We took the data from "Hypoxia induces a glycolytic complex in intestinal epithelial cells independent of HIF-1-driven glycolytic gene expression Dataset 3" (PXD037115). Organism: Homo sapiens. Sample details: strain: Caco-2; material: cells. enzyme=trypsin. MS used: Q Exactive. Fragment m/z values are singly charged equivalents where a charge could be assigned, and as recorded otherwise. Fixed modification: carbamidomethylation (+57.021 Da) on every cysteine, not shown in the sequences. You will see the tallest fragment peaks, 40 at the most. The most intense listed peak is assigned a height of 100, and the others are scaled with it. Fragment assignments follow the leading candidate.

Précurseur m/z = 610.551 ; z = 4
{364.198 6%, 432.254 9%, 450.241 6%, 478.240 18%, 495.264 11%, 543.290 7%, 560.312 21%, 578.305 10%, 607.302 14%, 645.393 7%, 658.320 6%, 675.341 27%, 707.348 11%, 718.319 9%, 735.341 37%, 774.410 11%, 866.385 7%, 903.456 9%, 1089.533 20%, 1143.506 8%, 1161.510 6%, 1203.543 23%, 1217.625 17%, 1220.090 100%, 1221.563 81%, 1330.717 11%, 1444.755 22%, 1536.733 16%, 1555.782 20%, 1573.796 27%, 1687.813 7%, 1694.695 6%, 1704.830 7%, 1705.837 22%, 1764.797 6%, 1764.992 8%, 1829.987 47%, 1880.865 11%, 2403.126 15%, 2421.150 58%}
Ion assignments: y3 +KER 432.254, y4 +Q 560.312, y5 +D 675.341, y6 +V 774.410, y7 +E 903.456, y8 +W 1089.533, y9 +K 1217.625, y10 +L 1330.717, y11 +N 1444.755, y12 +E 1573.796, y13 +M 1704.830, b7 735.341, b8 +M 866.385, b13 1536.733, y4-NH3 543.290, y5-NH3 658.320, y12-H2O 1555.782, y13-NH3 1687.813, b4-H2O 364.198, b5-H2O 478.240, b7-NH3 718.319, a7 707.348, precursor++ 1220.090
Putative peptide: QPVGNQE[Dehydrated]MENLKWEVDQKER
Assignment confidence: more likely than not
Alternatives: QPVGNQEME[Dehydrated]NLKWEVDQKER [less likely]
Measured neutral mass: 2438.175 Da